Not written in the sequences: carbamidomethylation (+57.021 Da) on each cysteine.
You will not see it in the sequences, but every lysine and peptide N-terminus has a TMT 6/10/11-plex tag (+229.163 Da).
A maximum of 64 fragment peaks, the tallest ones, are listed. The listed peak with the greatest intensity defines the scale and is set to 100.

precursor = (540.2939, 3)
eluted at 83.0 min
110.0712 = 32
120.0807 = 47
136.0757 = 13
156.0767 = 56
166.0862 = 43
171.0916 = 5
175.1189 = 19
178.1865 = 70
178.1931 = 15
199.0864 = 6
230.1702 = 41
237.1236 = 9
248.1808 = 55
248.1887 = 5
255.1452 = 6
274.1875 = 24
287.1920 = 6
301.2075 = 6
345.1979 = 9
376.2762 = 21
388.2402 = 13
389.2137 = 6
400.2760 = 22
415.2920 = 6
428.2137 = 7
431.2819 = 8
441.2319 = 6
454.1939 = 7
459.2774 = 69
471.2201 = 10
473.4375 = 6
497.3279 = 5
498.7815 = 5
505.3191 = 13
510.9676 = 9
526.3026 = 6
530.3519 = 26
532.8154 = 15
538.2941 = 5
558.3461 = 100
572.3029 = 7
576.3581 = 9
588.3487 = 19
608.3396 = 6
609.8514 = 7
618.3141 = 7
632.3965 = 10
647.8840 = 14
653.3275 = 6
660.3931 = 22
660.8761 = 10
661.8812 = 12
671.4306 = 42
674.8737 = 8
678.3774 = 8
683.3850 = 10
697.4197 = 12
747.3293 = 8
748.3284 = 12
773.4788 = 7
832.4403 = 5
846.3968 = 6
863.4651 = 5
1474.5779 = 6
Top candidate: GLPYLVNEDDVR
Chance of being right: 90%
Modifications: only the fixed ones
Molecular formula: C69[13C]4H116N17[15N]O23
Calculated mass: 1617.8565 Da
Bond coverage: 9 of 11
From protein: RNA-binding protein 12B (RBM12B, Q8IXT5)
Ion assignments:
m/z 175.1189: y1
m/z 274.1875: y2
m/z 389.2137: y3
m/z 747.3293: y6
m/z 846.3968: y7
m/z 287.1920: b1
m/z 400.2760: b2
m/z 497.3279: b3
m/z 660.3931: b4
m/z 773.4788: b5
m/z 632.3965: a4
m/z 136.0757: immonium Y
m/z 230.1702: cleaved tag

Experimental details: Source species: Homo sapiens. Protein digestion was performed with trypsin. The fragmentation method was HCD, and the measurements were made on Q Exactive.